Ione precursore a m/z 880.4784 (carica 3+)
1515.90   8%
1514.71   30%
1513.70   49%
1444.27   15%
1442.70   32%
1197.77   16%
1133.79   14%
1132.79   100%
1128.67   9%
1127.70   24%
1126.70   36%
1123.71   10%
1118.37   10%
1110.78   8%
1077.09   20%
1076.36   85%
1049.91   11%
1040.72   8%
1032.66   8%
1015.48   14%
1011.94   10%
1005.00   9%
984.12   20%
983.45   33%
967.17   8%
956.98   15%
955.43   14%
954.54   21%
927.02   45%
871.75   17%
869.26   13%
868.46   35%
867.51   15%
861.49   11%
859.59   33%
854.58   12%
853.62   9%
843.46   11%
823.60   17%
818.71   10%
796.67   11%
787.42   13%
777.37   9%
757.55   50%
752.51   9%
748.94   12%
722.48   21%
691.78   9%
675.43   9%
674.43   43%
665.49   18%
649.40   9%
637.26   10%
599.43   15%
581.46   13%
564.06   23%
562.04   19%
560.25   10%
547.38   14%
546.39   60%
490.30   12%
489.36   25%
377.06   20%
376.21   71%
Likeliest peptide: (+229.16)-ASTFC(+57.02)GTPDYIAPEILQGLK(+229.16) (prob. 0.99)
Molecular formula: C114[13C]8H193N25[15N]2O35S | Calculated mass: 2638.4082 Da | Error: +1.9 ppm | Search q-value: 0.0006 | Protein match: Protein kinase C delta type (PRKCD, Q05655) | Position in protein: 505-524 | Order not fixed by the main ion series: A1-T7, P8-Y10, P13-I15
Labelled peaks:
- y1, 376.21
- y2, 489.36
- y3, 546.39
- y4, 674.43
- y5, 787.42
- y8, 1126.70
- y8++, 564.06
- y9, 1197.77
- y9++, 599.43
- y13++, 843.46
- b7, 954.54
- b10++, 665.49
- b11, 1442.70
- b12, 1513.70
- b12++, 757.55
- b15++, 927.02
- b16++, 983.45
- b19++, 1132.79
- b14-H2O++, 861.49
- b19-H2O++, 1123.71
- y17++ or b18++, 1076.36
- y1 isotope, 377.06
- y3 isotope, 547.38
- y4 isotope, 675.43
- b7 isotope, 955.43
- y8 isotope, 1127.70
- b12 isotope, 1514.71

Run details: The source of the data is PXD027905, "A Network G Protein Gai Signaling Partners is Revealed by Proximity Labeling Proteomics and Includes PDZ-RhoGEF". This one is from Homo sapiens. Digested with trypsin. Which instrument and fragmentation? Orbitrap Fusion and CID. MS2 resolution: low (0.5 m/z tolerance).